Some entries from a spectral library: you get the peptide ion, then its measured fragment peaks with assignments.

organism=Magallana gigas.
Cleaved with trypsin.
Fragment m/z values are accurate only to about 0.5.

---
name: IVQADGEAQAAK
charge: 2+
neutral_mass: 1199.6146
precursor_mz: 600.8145
mass_to_charge: [185.1,213.2,218.2,289.3,315.2,327.2,341.3,342.3,373.0,395.1,412.3,417.3,458.3,477.2,484.2,485.9,486.9,488.3,489.4,494.8,507.1,514.2,527.2,528.2,535.6,544.3,552.2,555.3,556.3,564.2,568.5,579.0,582.3,583.3,584.3,585.3,588.3,589.2,591.6,592.3,617.3,674.4,675.3,713.3,714.4,754.3,784.4,785.4,789.4,790.4,825.3,842.4,860.4,861.4,912.4,913.5,971.4,972.5,983.5,984.5,988.5,989.4,1054.4,1055.5]
abundance: [42,75,25,47,25,24,159,20,16,17,106,82,17,30,34,537,29,129,26,1000,17,16,170,30,17,129,16,16,16,19,19,35,102,95,44,20,21,55,243,155,54,271,66,53,20,23,62,16,325,74,23,21,474,159,84,22,51,22,55,26,385,110,91,39]
assignment: ["a2+","b2+","y2+","y3+",null,null,"b3+",null,null,null,"b4+","y4+",null,null,null,"y10-H2O++",null,"y5+","y5+ isotope","y10++",null,null,"b5+","b5+ isotope",null,"y11++",null,null,null,null,null,null,null,null,"b6+","b6+ isotope",null,null,"precursor-H2O++",null,"y6+","y7+","y7+ isotope","b7+","b7+ isotope",null,"b8+","b8+ isotope","y8+","y8+ isotope",null,"y9-H2O+","y9+","y9+ isotope","b9+","b9+ isotope","y10-NH3+","y10-NH3+ isotope","b10+","b10+ isotope","y10+","y10+ isotope","b11+","b11+ isotope"]
Confidence: high

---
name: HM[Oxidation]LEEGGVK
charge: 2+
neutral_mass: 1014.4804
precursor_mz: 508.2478
mass_to_charge: [204.2,221.1,223.2,251.2,285.2,360.3,361.4,422.6,434.8,440.1,444.1,445.3,458.6,463.2,464.3,465.5,466.4,467.5,468.5,469.4,471.6,472.5,473.4,474.3,475.5,476.4,477.4,480.2,481.4,482.1,483.0,483.9,485.0,486.3,487.2,488.2,489.3,490.3,491.4,492.3,493.8,495.6,496.5,497.9,499.1,499.7,500.7,501.6,527.3,554.6,577.5,592.3,608.7,618.4,630.6,638.5,656.3,731.4,732.4,814.5,869.4,870.5,878.4,879.4]
abundance: [13,24,13,21,39,45,21,16,23,21,20,14,22,24,28,15,18,37,19,22,16,40,37,15,37,1000,46,26,28,28,20,32,17,51,58,25,32,160,59,25,19,47,45,20,242,97,20,41,15,36,24,21,14,27,39,14,29,141,49,34,29,15,78,35]
assignment: [null,null,null,null,"b2+","y4+",null,null,null,null,null,null,null,null,null,null,null,null,null,null,null,null,null,null,null,null,null,null,null,null,null,null,null,null,null,null,"y5+",null,null,null,null,null,null,null,"precursor-H2O++",null,null,null,"b4+",null,null,null,null,"y6+",null,null,"b5+","y7+","y7+ isotope",null,"b8+","b8+ isotope","y8+","y8+ isotope"]
Confidence: high

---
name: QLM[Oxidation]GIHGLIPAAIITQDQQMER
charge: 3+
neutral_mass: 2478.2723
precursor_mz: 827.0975
mass_to_charge: [435.4,563.3,586.5,601.2,610.1,652.6,666.7,667.6,670.4,671.5,691.4,704.3,705.1,714.4,715.5,723.2,751.2,764.7,771.5,773.7,774.6,801.3,806.5,807.4,808.8,809.6,815.5,816.4,817.8,818.7,881.5,882.6,890.1,895.2,925.3,934.5,935.4,938.5,939.5,940.5,959.3,960.4,961.2,962.4,979.6,980.6,982.6,983.5,1023.3,1024.0,1035.4,1036.5,1039.9,1040.8,1049.5,1050.5,1066.6,1067.6,1080.2,1088.9,1089.6,1148.6,1153.3,1154.2]
abundance: [150,177,183,149,709,149,1000,151,616,403,229,222,158,502,253,592,446,362,168,578,165,323,537,223,182,176,654,148,277,224,375,316,358,230,206,480,214,689,804,163,342,381,357,162,261,157,404,250,417,156,674,335,379,200,161,144,209,190,166,317,213,269,642,260]
assignment: ["y3+","y4+",null,null,"b12++",null,"b13++ or y11++",null,null,null,"y5+",null,null,null,null,"b14++","y13++",null,null,"b15++",null,null,"y6+",null,null,null,null,null,null,null,null,null,null,"b17++",null,"y7+","y7+ isotope",null,null,null,"b18++",null,null,null,"b9+","b9+ isotope",null,null,"b19++",null,"y8+","y8+ isotope",null,null,null,null,null,null,null,"b20++",null,"y9+","b21++",null]
Confidence: high